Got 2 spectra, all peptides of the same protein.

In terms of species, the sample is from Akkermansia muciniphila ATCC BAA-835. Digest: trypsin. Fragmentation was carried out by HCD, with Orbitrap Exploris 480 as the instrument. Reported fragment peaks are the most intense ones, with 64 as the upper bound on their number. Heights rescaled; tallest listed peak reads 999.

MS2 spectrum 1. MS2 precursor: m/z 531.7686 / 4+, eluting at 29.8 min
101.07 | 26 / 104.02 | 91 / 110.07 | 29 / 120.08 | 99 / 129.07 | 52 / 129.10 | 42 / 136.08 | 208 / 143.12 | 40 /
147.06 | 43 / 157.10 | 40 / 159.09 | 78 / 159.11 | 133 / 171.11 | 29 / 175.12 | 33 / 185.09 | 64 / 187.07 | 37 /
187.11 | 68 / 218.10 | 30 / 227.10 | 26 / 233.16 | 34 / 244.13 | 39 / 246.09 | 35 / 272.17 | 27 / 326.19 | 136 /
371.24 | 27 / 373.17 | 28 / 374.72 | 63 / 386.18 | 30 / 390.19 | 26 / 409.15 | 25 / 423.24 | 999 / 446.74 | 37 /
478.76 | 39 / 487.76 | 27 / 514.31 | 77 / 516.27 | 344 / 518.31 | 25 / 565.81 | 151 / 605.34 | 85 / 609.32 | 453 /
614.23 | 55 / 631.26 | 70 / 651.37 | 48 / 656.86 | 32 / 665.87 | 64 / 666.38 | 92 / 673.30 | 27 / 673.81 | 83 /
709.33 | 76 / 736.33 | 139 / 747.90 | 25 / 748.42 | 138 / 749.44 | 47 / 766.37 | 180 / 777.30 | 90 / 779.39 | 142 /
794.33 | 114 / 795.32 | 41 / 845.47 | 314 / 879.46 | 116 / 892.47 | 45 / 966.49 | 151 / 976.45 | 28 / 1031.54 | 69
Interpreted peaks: 175.12: y1 +R, 272.17: y2 +P, 514.31: y5 +GGK, 651.37: y6 +H, 326.19: y6++, 748.42: y7 +P, 374.72: y7++, 845.47: y8 +P, 423.24: y8++, 487.76: y9++ +E, 1031.54: y10 +G, 516.27: y10++, 565.81: y11++ +V, 609.32: y12++ +S, 665.87: y13++ +L, 129.07: b2 +AG, 386.18: b4 +AW, 631.26: b6 +MN, 794.33: b7 +Y, 478.76: y9-H2O++, 656.86: y13-H2O++, 614.23: b6-NH3, 777.30: b7-NH3, 976.45: b9-H2O, 101.07: a2, 129.10: internal VG-CO, 157.10: internal VG, 159.11: internal SV-CO, 187.07: internal GE, 187.11: internal SV, 218.10: internal MN-CO, 227.10: internal EP, 244.13: internal SVG, 246.09: internal MN, 373.17: internal SVGE, 409.15: internal MNY, 110.07: H immonium, 136.08: Y immonium, 159.09: W immonium
Putative peptide: AGAWMNYLSVGEPPHGGKPR
Confidence: high

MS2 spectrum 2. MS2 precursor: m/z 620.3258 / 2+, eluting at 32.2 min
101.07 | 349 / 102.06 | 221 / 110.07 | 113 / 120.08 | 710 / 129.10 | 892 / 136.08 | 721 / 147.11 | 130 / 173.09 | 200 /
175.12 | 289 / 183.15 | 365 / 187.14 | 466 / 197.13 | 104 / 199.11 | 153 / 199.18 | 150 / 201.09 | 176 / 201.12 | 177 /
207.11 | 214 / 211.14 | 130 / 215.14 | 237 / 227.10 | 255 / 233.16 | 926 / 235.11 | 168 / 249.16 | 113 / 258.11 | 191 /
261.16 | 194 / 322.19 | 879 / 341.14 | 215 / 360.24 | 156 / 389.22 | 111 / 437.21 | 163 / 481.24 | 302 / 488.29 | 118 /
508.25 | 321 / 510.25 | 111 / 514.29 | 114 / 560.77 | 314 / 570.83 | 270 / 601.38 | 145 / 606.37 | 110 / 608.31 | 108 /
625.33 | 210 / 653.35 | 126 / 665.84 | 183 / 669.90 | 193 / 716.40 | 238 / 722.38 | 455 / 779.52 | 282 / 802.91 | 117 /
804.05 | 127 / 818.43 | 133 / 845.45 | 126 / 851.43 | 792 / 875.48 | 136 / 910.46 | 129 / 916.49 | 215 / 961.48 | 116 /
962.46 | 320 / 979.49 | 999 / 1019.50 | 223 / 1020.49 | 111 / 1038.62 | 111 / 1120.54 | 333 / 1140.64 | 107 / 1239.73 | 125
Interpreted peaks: 175.12: y1 +R, 322.19: y2 +F, 437.21: y3 +D, 508.25: y4 +A, 722.38: y6 +TL, 851.43: y7 +E, 979.49: y8 +Q, 261.16: b2 +FI, 389.22: b3 +Q, 961.48: y8-H2O, 962.46: y8-NH3, 481.24: y8-H2O++, 233.16: a2, 101.07: Q immonium, 102.06: E immonium, 120.08: F immonium
Putative peptide: FIQETLADFR
Confidence: high

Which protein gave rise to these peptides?
oligopeptidase A (Amuc_2167, B2UPU6).

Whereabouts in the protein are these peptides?
FIQETLADFR (130-139), AGAWMNYLSVGEPPHGGKPR (438-457).

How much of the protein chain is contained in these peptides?
4% of the protein: 30 of 700 residues.